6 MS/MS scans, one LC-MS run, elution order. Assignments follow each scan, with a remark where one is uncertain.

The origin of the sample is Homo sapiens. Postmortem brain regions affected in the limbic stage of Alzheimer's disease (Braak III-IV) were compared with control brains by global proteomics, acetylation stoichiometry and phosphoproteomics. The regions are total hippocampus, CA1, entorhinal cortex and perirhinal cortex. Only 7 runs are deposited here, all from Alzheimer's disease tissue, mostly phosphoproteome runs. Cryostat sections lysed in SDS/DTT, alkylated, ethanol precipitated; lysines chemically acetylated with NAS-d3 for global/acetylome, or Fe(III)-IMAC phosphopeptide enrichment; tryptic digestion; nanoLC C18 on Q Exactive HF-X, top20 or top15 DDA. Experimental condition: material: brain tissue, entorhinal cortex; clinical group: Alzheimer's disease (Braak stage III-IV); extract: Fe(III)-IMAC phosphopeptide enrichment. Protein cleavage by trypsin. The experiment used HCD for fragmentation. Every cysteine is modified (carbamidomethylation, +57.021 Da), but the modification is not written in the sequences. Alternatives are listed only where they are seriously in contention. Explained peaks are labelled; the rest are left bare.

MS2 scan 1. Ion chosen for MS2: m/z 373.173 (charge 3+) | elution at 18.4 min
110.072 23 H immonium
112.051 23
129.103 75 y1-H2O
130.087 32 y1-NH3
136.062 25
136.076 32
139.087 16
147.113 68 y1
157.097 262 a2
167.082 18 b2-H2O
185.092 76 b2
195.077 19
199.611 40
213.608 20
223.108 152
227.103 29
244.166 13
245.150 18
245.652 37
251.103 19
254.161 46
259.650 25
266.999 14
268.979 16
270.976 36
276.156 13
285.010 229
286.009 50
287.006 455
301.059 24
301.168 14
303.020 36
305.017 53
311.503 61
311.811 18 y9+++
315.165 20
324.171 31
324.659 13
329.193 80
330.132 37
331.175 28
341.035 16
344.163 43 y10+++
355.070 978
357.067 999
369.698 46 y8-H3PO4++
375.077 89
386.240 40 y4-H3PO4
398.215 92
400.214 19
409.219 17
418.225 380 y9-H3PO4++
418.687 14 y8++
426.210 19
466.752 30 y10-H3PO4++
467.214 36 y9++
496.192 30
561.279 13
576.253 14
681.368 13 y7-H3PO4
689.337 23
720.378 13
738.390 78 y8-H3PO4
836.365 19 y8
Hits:
1) SPPGGTHGS(ph)LK | medium
2) SPPGGT(ph)HGSLK | very low
Too few site-determining ions to place the modification firmly.

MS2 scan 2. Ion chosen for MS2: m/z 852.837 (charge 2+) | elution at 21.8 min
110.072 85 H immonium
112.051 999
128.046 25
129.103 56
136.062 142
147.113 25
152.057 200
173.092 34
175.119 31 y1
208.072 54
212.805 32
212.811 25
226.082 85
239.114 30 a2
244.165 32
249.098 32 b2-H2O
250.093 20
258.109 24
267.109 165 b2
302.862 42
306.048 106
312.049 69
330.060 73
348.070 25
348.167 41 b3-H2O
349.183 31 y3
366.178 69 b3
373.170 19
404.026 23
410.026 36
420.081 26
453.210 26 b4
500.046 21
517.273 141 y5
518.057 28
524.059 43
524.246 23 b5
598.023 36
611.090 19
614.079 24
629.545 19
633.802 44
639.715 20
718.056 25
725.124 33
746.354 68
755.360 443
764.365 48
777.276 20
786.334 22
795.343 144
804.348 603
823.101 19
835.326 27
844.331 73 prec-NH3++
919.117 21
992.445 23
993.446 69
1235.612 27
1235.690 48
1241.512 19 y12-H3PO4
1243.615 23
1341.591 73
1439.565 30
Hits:
1) HEVSAS(ph)TQST(ph)PASSR | very low
2) HEVSASTQS(ph)T(ph)PASSR | very low
3) HEVSAS(ph)TQS(ph)TPASSR | very low
4) HEVSAST(ph)QST(ph)PASSR | very low
Too few site-determining ions to place the modification firmly.

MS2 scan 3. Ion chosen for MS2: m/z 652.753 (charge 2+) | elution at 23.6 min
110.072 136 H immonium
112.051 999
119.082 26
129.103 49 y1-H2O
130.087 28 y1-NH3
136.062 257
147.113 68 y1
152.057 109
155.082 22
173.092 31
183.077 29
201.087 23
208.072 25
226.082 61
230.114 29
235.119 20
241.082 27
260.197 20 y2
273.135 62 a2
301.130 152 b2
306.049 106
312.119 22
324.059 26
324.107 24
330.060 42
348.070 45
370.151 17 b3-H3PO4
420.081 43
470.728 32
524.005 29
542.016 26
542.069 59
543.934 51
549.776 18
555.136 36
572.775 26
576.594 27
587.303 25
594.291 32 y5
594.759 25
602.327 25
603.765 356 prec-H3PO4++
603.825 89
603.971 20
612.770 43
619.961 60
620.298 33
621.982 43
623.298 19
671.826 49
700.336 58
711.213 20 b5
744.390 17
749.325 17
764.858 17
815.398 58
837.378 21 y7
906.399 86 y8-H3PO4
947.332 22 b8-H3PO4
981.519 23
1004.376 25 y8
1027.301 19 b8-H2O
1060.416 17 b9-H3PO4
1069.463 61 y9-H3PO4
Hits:
1) HYS(ph)QDCSSIK | high

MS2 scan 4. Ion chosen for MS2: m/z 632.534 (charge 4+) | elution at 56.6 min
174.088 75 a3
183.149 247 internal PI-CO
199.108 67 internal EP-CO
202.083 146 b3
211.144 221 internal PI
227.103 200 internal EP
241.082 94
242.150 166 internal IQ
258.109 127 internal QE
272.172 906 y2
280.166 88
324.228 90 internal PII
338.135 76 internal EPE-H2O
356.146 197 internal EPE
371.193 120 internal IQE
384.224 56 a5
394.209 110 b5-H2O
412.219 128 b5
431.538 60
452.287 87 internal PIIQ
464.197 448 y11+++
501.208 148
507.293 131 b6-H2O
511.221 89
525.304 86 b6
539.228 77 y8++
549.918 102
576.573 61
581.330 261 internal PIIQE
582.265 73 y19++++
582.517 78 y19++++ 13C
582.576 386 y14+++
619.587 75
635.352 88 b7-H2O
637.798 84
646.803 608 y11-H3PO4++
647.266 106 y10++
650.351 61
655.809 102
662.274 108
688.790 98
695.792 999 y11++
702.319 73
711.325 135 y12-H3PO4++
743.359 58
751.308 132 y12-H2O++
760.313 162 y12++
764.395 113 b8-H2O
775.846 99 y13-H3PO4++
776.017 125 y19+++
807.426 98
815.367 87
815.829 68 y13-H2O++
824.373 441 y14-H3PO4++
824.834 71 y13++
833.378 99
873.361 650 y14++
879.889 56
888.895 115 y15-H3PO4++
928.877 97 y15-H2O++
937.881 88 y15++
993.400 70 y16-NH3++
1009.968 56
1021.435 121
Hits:
1) GGSPIIQEPEEPSEHREESS(ph)PR | fairly high
2) GGSPIIQEPEEPSEHREES(ph)SPR | very low
Too few site-determining ions to place the modification firmly.

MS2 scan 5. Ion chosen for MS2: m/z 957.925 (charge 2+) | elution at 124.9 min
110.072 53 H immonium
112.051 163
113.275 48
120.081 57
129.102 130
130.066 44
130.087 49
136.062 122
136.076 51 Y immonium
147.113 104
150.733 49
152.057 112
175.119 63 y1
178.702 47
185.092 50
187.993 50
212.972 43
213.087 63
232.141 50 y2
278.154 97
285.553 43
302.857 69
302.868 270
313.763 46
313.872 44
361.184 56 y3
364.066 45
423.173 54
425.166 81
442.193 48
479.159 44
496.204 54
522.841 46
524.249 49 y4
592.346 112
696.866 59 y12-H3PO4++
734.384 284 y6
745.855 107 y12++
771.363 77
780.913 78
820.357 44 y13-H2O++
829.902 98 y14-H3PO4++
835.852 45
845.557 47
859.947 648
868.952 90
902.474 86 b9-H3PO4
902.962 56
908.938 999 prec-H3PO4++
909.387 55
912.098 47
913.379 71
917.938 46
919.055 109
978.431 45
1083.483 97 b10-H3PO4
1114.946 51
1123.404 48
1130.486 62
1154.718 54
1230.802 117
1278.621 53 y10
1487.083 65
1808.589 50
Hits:
1) SAVS(ph)PDLHIT(ph)PIYEGR | fairly high
2) S(ph)AVSPDLHIT(ph)PIYEGR | very low
Too few site-determining ions to place the modification firmly.

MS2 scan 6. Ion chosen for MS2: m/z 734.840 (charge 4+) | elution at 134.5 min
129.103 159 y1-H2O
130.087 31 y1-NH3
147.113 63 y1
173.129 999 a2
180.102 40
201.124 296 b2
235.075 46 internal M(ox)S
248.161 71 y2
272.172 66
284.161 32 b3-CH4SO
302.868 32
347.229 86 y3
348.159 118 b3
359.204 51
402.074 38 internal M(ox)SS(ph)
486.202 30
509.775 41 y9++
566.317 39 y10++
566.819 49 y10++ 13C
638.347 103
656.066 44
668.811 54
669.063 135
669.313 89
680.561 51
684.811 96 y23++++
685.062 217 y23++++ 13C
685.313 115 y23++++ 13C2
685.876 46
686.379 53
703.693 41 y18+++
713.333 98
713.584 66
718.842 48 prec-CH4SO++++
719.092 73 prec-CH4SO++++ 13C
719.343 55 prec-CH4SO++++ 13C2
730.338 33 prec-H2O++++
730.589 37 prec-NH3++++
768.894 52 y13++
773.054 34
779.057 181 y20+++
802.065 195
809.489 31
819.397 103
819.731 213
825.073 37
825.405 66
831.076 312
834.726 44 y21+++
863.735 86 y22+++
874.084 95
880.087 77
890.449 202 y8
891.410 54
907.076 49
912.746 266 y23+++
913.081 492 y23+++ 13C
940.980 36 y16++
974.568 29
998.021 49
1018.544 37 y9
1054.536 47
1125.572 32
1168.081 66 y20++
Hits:
1) SLM(ox)SS(ph)PEDLTKDFEELKAEEVDVTK | medium
2) SLM(ox)S(ph)SPEDLTKDFEELKAEEVDVTK | very low
Too few site-determining ions to place the modification firmly.